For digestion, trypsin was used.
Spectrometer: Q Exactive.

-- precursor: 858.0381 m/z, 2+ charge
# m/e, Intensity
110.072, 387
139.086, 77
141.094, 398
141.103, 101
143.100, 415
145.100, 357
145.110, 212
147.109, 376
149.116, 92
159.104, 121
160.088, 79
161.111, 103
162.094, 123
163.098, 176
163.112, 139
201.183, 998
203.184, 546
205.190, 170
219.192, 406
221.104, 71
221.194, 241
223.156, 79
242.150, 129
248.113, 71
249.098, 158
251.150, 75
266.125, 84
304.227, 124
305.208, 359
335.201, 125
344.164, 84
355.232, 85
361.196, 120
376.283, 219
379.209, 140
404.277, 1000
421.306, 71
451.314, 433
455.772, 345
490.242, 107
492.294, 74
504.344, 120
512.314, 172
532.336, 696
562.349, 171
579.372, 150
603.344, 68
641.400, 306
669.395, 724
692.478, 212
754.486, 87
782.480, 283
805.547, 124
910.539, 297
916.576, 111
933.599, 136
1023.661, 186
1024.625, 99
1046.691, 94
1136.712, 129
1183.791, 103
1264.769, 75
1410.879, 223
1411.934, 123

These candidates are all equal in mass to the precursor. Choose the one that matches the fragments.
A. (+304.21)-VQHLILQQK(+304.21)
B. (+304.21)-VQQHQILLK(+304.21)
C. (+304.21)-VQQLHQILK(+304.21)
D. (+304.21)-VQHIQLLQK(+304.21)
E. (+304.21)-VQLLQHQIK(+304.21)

D, namely (+304.21)-VQHIQLLQK(+304.21).

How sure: 99%
Explained peaks:
404.28	b1
669.40	b3
532.34	b2
451.31	y1
110.07	imm. H
455.77	b5++
641.40	a3
910.54	b5
782.48	b4
376.28	a1
512.31	b6++
562.35	y2-NH3
579.37	y2
379.21	QHI internal
933.60	y5
1136.71	b7
242.15	IQ internal
805.55	y4
504.34	a2
916.58	y5-NH3
1046.69	y6
754.49	a4
355.23	IQL internal
266.13	QH internal
223.16	HI-CO internal
251.15	HI internal
1264.77	b8
492.29	HIQL internal